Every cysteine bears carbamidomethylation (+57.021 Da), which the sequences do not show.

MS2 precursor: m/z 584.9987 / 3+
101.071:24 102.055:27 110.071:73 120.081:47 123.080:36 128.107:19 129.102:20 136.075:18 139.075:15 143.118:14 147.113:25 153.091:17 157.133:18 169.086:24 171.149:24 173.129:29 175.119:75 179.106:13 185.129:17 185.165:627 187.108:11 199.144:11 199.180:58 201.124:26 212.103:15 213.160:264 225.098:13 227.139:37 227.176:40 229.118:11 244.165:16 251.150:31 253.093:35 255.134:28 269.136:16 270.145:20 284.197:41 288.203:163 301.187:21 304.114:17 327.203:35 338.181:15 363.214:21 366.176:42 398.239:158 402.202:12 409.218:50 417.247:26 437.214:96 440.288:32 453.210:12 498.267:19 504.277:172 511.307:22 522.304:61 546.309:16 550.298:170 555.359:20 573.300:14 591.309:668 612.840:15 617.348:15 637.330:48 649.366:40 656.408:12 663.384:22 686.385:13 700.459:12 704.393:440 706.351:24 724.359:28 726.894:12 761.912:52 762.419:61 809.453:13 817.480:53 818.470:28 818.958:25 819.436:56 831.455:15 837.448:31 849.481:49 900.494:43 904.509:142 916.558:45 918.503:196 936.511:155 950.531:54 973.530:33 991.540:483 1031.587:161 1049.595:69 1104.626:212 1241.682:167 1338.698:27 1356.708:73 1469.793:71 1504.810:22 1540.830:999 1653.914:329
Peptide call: VLALDHLSSILSSEIR
Assignment confidence: very high
Chemical formula: C77H133N21O25
Monoisotopic mass: 1751.9781 Da
Precursor mass error: -2.2 ppm
Intensity explained: 80%
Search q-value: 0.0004
Source protein: WPP domain-interacting tail-anchored protein 2-like (LOC107801523, A0A1S4AUJ2)
Measured neutral mass: 1751.974 Da
Order not shown by the fragments: none
Labelled peaks:
| m/z | ion |
|---|---|
| 175.119 | y1 +R |
| 288.203 | y2 +I |
| 417.247 | y3 +E |
| 504.277 | y4 +S |
| 591.309 | y5 +S |
| 704.393 | y6 +L |
| 817.480 | y7 +I |
| 904.509 | y8 +S |
| 991.540 | y9 +S |
| 1104.626 | y10 +L |
| 1241.682 | y11 +H |
| 1356.708 | y12 +D |
| 1469.793 | y13 +L |
| 1540.830 | y14 +A |
| 1653.914 | y15 +L |
| 213.160 | b2 +VL |
| 284.197 | b3 +A |
| 649.366 | b6 +LDH |
| 849.481 | b8 +LS |
| 936.511 | b9 +S |
| 1049.595 | b10 +I |
| 573.300 | y5-H2O |
| 686.385 | y6-H2O |
| 973.530 | y9-H2O |
| 1338.698 | y12-H2O |
| 726.894 | y13-NH3 2+ |
| 761.912 | y14-H2O 2+ |
| 918.503 | b9-H2O |
| 1031.587 | b10-H2O |
| 185.165 | a2 |
| 157.133 | internal LA-CO |
| 173.129 | internal LS-CO |
| 185.129 | internal LA |
| 199.180 | internal IL-CO |
| 201.124 | internal LS |
| 225.098 | internal DH-CO |
| 227.176 | internal IL |
| 229.118 | internal LD |
| 251.150 | internal HL |
| 253.093 | internal DH |
| 304.114 | internal SSE |
| 338.181 | internal HLS |
| 366.176 | internal LDH |
| 437.214 | internal ALDH |
| 453.210 | internal DHLS |
| 102.055 | imm E |
| 110.071 | imm H |
| 762.419 | y14-H2O 2+ isotope |

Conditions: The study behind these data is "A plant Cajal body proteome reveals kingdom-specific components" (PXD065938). The sample was sourced from Nicotiana benthamiana. Protein digestion was performed with trypsin. Processing: isotope clusters collapsed and converted to charge 1; other peaks left as measured.